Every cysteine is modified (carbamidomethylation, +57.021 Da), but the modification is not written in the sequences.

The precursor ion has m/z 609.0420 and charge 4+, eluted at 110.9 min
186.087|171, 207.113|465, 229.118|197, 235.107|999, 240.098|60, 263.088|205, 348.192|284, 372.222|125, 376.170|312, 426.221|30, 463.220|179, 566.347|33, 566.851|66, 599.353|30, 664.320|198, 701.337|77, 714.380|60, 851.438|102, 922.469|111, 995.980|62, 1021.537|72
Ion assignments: 372.222 is y3 +PQK | 599.353 is y5 +LN | 714.380 is y6 +D | 851.438 is y7 +H | 426.221 is y7^2 | 922.469 is y8 +A | 1021.537 is y9 +V | 995.980 is y17^2 | 664.320 is y17^3 | 186.087 is b2 +NA
Top hit: NAEQPDDKNDWVVAHDLNPQK
Confidence in the match: 0.90
Chemical formula: C104H157N31O37
Monoisotopic mass: 2432.1357 Da
Mass error: +1.3 ppm
Intensity explained: 25%
Cleavages seen: 8 of 20
Protein: Glutaminase-asparaginase (ansB, Q88K39)
Protein positions: 317-337
Observed mass: 2432.139 Da

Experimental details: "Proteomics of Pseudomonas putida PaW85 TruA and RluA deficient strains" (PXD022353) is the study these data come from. The sample originates from Pseudomonas putida KT2440. Conditions of this sample: strain: PaW85 (KT2440 isogenic); material: whole cells; genotype: wild type; medium: M9 glucose + casamino acids; time: mid-log phase. The protease used was trypsin. MS/MS acquired on LTQ Orbitrap XL.